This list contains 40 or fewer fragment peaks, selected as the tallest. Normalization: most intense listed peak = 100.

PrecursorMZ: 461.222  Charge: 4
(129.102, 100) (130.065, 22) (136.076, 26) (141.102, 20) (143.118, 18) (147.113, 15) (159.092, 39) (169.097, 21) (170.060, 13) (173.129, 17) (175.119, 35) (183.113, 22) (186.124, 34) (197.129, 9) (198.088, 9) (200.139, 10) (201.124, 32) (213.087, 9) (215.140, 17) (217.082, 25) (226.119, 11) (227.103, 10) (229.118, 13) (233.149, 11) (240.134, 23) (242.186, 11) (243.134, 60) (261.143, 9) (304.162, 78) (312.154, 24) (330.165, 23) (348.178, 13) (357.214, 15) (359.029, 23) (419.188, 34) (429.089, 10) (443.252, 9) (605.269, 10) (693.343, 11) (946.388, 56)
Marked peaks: {"imm. W": 159.092, "y1+": 175.119, "b2+": 242.186, "y2+": 304.162, "b3+": 357.214, "y3+": 419.188, "y4+": 605.269, "y7+": 946.388}
Putative IDs:
1. IKDPD[+57.0215]AAKPEDWDER, very low
2. IKDPDAAK[+57.0215]PEDWDER, very low
3. [+57.0215]-IKDPDAAKPEDWDER, very low
The fragments leave the site open.
Measured neutral mass: 1840.859 Da

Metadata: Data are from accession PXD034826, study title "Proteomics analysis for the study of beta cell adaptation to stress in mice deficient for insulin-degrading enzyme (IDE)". The sample analysed here came from Mus musculus. Conditions of this sample: strain: NOD; material: pancreatic islets. Digestion of the proteins employed trypsin. The experiment used timsTOF as its mass spectrometer. Fragment m/z values are singly charged equivalents where a charge could be assigned, and as recorded otherwise.